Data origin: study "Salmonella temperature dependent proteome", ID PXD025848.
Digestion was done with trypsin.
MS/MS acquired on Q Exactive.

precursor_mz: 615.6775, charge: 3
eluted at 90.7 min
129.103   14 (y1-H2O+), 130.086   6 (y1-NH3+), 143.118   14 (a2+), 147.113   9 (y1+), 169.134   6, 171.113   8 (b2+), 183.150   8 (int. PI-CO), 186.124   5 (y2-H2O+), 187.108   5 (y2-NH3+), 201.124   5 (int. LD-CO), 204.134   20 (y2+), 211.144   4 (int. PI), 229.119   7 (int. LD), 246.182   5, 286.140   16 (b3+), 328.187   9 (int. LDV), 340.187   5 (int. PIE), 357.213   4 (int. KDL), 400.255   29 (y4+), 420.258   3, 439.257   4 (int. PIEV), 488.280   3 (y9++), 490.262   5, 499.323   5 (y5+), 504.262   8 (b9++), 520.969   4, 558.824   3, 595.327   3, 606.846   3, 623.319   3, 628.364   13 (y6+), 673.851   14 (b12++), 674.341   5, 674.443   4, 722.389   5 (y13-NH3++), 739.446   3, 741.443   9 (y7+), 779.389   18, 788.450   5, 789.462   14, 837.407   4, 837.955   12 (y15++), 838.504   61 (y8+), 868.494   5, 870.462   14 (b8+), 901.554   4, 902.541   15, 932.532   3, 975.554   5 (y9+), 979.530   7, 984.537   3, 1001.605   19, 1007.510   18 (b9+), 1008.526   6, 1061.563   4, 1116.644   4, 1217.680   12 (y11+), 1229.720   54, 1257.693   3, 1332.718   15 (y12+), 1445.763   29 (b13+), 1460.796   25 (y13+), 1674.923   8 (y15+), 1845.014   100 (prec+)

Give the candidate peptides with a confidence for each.
GLDVKDLEHPIEVPVGK [very strong]

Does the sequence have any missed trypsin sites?
1, namely after K5.

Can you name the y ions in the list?
y1, y2, y4, y5, y6, y7, y8, y9, y11, y12, y13 and y15.